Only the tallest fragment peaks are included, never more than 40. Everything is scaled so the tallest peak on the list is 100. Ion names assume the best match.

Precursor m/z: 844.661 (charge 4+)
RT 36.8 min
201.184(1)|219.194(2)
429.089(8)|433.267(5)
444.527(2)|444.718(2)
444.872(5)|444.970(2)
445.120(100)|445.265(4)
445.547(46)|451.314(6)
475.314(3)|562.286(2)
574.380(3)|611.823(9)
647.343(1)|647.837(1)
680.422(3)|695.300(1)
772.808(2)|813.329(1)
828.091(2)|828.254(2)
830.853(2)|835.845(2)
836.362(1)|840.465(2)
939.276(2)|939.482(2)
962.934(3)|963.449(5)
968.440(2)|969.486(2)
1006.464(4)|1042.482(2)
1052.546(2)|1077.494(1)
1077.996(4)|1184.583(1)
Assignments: [(451.314, "y1 +K(+304.21)"), (680.422, "y3 +TQ"), (840.465, "y4 +C(+57.02)"), (969.486, "y5 +E"), (1184.583, "y7 +SQ"), (962.934, "y14^2+"), (1006.464, "y15^2+ +S"), (1077.494, "y17^2+ +AA"), (475.314, "b2 +(+304.21)-AV"), (574.380, "b3 +V"), (963.449, "y14^2+ isotope")]
Top candidate: (+304.21)-AVVSGSM(+15.99)GNVAASPEQEAADSQEC(+57.02)TQK(+304.21), high, 90%
Molecular formula: C123[13C]14H227N39[15N]2O53S2; From protein: Golgin subfamily A member 4 (Golga4, Q5U4E6); Neutral mass: 3374.615 Da

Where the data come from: The specimen is from Rattus rattus. Experimental condition: material: INS-1E insulinoma cells; strain: INS-1E. The digesting enzyme was trypsin. Peptides were fragmented with HCD and the spectra were recorded on LTQ Orbitrap Velos.